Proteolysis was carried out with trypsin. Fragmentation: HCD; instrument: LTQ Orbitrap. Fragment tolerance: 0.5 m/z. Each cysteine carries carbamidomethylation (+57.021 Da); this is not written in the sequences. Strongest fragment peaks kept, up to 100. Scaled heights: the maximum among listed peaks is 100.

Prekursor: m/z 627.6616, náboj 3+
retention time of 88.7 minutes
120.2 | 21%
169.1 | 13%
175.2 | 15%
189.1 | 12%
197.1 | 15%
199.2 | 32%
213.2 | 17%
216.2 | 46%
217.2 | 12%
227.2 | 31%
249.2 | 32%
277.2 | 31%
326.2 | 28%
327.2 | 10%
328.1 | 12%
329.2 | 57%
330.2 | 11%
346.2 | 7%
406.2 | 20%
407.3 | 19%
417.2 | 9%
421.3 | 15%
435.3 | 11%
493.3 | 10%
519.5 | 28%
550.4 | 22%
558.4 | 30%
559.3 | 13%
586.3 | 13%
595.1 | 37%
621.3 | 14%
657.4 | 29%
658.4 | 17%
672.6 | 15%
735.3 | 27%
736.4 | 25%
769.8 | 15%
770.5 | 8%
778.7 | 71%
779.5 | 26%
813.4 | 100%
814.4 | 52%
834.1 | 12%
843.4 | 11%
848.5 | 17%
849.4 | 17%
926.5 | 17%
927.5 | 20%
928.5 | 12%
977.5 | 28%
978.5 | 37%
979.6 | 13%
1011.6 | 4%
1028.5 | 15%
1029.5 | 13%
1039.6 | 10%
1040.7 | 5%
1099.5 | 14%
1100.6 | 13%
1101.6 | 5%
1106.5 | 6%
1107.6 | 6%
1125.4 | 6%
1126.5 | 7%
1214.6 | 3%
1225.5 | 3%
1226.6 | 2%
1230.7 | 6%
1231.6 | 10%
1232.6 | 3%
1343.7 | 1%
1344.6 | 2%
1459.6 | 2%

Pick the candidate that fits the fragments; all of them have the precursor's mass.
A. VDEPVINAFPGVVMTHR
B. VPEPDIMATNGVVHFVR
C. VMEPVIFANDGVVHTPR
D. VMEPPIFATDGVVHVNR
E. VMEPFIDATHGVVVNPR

B (VPEPDIMATNGVVHFVR). The b and y ions that match come to 3 for A, 18 for B, 1 for C, 4 for D and 2 for E.

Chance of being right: 0.99
Matched peaks:
813.4: y7
778.7: y14 2+
329.2: y5 2+
814.4: y7 M+1
595.1: y16 3+
558.4: y4
657.4: y5
519.5: y14 3+
326.2: b3
550.4: y10 2+
120.2: Imm-F
927.5: y8
197.1: b2
672.6: y12 2+
1028.5: y9
175.2: y1
421.3: y3
1099.5: y10
559.3: y4 M+1
169.1: a2
928.5: y8 M+1
834.1: y15-H2O 2+
1107.6: b11-H2O
1125.4: b11
1230.7: y11
1011.6: y9-NH3
1343.7: y12